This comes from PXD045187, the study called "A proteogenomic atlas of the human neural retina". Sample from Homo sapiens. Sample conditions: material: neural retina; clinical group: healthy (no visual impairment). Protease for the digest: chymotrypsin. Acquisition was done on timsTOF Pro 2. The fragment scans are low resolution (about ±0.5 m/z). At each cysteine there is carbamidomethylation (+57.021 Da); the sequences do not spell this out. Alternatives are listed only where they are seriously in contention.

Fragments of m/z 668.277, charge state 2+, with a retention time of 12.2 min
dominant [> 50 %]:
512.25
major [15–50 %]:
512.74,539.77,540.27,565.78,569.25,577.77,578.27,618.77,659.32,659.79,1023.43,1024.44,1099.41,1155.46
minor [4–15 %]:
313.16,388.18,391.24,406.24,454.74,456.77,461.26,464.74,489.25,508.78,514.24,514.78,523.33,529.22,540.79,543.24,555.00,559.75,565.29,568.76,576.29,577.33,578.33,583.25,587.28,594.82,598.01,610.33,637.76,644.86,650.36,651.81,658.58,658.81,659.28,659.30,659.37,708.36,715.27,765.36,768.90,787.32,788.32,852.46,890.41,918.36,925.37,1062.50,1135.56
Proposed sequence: VHKPDDDTDMY
Conf.: 0.99
Formula: C56H82N14O22S; Taxon: Homo sapiens; Specificity: one end was not made by the enzyme
Peak assignments:
  313.16 y2
  512.25 b9++
  529.22 y4
  577.77 b10++
  618.77 y10++
  659.32 precursor-H2O++
  890.41 b8-H2O
  1023.43 b9
  1099.41 y9